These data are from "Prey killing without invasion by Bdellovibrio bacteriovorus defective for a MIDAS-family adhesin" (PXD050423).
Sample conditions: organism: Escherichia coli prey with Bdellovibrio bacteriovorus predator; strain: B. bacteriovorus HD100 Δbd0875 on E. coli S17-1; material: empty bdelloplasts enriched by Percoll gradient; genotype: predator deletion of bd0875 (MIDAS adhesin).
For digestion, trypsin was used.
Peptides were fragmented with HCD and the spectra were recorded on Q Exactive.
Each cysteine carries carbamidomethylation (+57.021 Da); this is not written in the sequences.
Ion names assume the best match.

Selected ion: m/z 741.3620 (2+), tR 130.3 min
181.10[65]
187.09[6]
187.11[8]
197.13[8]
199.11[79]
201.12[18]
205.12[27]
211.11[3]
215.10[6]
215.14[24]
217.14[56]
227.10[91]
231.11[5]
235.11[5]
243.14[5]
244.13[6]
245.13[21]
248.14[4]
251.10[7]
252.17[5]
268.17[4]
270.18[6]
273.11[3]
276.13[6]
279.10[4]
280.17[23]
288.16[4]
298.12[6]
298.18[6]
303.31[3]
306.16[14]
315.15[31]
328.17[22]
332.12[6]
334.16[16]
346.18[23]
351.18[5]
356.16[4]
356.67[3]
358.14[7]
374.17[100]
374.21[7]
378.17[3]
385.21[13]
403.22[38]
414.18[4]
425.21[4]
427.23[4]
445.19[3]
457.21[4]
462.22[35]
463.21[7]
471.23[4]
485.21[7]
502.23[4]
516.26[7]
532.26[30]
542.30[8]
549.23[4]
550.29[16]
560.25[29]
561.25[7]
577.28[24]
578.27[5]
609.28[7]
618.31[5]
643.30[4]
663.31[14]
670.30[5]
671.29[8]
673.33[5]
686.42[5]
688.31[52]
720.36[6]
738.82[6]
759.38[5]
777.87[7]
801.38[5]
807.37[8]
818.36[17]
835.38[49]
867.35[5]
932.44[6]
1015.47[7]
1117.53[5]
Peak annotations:
y2 +VS	205.12
y3 +T	306.16
y4 +P	403.22
y5 +F	550.29
b2 +LM	245.13
b4 +PE	471.23
b7 +FWQ	932.44
y2-H2O	187.11
y3-H2O	288.16
y4-H2O	385.21
a2	217.14
What it could be:
#1 LMPEFWQFPTVS, 98%
Mods: none
Error: +2.3 ppm
Bond coverage: 6 of 11